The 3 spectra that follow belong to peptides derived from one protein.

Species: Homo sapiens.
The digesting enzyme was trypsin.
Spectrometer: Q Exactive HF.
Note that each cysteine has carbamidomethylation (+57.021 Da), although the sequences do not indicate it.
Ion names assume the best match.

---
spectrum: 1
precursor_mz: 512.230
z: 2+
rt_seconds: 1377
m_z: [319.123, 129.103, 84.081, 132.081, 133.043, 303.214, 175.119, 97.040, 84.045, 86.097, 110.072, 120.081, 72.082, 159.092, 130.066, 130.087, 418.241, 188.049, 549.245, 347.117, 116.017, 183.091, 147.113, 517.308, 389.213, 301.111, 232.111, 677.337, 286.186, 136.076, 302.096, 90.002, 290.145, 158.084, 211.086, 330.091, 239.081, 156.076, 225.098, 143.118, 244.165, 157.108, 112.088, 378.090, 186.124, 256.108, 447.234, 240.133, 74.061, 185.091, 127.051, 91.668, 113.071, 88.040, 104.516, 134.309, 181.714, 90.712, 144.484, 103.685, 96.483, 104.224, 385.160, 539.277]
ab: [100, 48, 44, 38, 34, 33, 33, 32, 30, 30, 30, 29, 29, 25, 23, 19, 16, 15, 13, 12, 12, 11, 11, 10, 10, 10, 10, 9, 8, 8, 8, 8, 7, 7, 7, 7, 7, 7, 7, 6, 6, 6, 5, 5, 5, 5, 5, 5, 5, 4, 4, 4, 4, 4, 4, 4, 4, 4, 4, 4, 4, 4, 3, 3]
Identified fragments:
Imm-V: 72.082
Imm-K-17: 84.081
Imm-D: 88.040
Imm-R-17: 112.088
y1-18: 129.103
y1-17: 130.087
a1: 133.043
y1: 147.113
Imm-W: 159.092
y2-17: 286.186
y2: 303.214
a2: 319.123
b2: 347.117
y3: 418.241
y4: 517.308
y5: 677.337
Assignment: CWCVDRK - confident, 99%

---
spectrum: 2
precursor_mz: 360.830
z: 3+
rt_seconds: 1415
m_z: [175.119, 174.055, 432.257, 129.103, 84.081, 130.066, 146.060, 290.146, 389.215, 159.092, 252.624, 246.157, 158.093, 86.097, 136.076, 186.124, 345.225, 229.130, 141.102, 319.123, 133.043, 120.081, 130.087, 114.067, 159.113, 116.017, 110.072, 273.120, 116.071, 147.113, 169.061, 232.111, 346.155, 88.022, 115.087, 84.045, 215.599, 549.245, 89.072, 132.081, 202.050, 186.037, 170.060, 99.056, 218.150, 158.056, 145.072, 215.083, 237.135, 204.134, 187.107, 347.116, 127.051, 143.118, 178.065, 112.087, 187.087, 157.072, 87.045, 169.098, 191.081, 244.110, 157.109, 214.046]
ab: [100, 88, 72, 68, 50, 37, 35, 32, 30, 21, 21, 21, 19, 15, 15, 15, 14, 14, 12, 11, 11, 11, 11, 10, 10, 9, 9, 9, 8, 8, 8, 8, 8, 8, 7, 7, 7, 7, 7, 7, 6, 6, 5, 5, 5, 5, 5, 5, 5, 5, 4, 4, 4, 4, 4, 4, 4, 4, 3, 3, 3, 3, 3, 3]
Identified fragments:
Imm-K-17: 84.081
Imm-R-17: 112.087
Imm-C(cam): 133.043
y1-18: 157.109
y1-17: 158.093
Imm-W: 159.092
b2-17: 169.098
y1: 175.119
b2: 186.124
y2-17: 273.120
y2: 290.146
b3: 346.155
y3: 389.215
y4: 549.245
Assignment: GKCWCVDR - confident, 99%

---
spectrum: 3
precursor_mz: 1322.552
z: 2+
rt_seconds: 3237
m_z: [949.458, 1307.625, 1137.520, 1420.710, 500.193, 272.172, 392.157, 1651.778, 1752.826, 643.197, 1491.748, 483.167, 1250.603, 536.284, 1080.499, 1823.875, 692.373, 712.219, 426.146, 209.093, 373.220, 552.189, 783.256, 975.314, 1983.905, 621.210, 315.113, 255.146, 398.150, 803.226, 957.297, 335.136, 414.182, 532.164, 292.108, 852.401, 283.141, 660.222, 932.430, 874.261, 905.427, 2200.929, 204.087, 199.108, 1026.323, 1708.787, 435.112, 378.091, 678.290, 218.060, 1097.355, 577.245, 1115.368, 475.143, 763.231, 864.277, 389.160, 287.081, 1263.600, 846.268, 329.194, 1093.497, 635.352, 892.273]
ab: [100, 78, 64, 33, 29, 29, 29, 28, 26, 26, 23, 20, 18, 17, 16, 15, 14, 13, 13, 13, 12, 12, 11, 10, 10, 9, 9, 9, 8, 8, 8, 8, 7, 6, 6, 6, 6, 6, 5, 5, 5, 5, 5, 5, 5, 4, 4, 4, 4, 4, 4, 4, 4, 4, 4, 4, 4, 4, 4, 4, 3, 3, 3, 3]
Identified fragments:
a2: 199.108
b2-18: 209.093
internal-GC: 218.060
y2-17: 255.146
y2: 272.172
internal-PGC: 315.113
y3: 373.220
internal-CGC: 378.091
internal-PCGV: 414.182
b4-18: 426.146
internal-GCGC: 435.112
b5-18: 483.167
internal-PGCGC: 532.164
y4: 536.284
internal-PCGVY: 577.245
y5: 635.352
b6-18: 643.197
internal-PCGVYT: 678.290
y6: 692.373
b7-18: 803.226
y7: 852.401
a8: 864.277
b8-18: 874.261
b8: 892.273
y8-17: 932.430
y8: 949.458
b9-18: 975.314
y9: 1080.499
y10: 1137.520
y11: 1250.603
y12: 1307.625
y13: 1420.710
y14: 1491.748
y15: 1651.778
y16: 1752.826
y17: 1823.875
y18: 1983.905
y20: 2200.929
Assignment: EPGCGCCATCALGLGMPCGVYTPR - confident, 99%

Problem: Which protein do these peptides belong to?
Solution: Insulin-like growth factor-binding protein 4 (IGFBP4, P22692).

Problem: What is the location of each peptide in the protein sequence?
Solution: EPGCGCCATCALGLGMPCGVYTPR (50-73), GKCWCVDR (224-231), CWCVDRK (226-232).

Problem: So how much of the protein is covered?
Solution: 13%, that is 33 of 258 residues.